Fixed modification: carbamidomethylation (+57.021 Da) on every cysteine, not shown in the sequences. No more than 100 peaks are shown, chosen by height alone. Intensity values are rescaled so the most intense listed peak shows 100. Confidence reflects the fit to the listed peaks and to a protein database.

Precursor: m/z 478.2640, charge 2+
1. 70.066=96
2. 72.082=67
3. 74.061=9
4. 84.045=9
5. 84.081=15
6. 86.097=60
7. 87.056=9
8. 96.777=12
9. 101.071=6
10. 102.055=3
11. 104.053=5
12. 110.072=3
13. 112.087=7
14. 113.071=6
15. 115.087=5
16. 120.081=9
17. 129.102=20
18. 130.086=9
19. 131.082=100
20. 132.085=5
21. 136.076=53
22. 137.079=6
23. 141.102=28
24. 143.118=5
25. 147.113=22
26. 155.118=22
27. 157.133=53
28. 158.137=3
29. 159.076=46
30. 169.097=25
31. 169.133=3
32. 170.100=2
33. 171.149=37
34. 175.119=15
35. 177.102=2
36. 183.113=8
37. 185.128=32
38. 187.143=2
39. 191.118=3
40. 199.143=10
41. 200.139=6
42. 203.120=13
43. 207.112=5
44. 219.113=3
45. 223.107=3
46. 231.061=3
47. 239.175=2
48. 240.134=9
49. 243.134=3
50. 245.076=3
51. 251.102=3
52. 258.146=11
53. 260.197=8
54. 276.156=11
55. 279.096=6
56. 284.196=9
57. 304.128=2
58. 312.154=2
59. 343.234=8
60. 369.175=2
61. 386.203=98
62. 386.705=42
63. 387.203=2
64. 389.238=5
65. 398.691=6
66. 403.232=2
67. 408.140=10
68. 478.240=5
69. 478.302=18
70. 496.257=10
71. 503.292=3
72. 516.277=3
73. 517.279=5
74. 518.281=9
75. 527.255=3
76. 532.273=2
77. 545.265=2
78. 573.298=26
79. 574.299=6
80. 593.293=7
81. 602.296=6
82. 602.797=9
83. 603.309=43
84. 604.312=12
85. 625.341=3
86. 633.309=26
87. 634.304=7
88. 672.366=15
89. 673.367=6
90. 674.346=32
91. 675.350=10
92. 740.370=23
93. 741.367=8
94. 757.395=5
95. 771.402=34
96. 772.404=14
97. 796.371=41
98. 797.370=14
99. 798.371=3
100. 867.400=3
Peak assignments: 386.203 (y7++), 70.066 (immonium P), 72.082 (immonium V), 86.097 (immonium L/I), 157.133 (a2+), 603.309 (y5+), 386.705 (y7++ M+1), 771.402 (y7+), 185.128 (b2+), 674.346 (y6+), 175.119 (y1+), 772.404 (y7+ M+1), 604.312 (y5+ M+1), 675.350 (y6+ M+1), 240.134 (PAA internal), 84.045 (immonium E-H2O), 112.087 (immonium R-NH3), 158.137 (a2+ M+1), 102.055 (immonium E), 403.232 (y3+), 387.203 (y7++ M+2), 369.175 (PAAE internal), 532.273 (y4+)
Proposed sequence: AIPAAEVER
Posterior probability: 99%
Chemical formula: C41H70N12O14
Bonds covered: 6 of 8
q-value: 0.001
Measured neutral mass: 954.513 Da

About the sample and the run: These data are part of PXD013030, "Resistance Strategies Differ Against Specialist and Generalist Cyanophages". Experimental condition: organism: Synechococcus; treatment: cyanophage infection. Digestion was done with trypsin. MS instrument: Q Exactive | fragmentation: HCD.